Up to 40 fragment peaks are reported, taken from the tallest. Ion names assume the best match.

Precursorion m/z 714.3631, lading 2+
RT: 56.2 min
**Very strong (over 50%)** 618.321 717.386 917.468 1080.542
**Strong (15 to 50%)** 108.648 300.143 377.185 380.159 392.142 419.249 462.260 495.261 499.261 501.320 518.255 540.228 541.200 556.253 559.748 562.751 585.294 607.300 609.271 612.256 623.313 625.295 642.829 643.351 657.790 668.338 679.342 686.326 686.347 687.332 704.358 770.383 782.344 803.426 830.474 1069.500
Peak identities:
mz,ion
377.19,int. YNV
462.26,y4+
625.30,b5+
686.35,y6-H2O+
687.33,y6-NH3+
704.36,y6+
803.43,y7+
917.47,y8+
1080.54,y9+
Best match: ALYYNVQNVSKE [90%]
Chemical formula: C64H98N16O21
Monoisotopic mass: 1426.7092 Da
Explained intensity: 29%
Bonds covered: 5 of 11

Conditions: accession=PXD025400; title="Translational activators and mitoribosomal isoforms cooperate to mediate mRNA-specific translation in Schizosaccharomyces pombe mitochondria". The sample derives from Schizosaccharomyces pombe 927. The proteins underwent trypsin digestion. Tandem mass spectra were obtained on timsTOF Pro.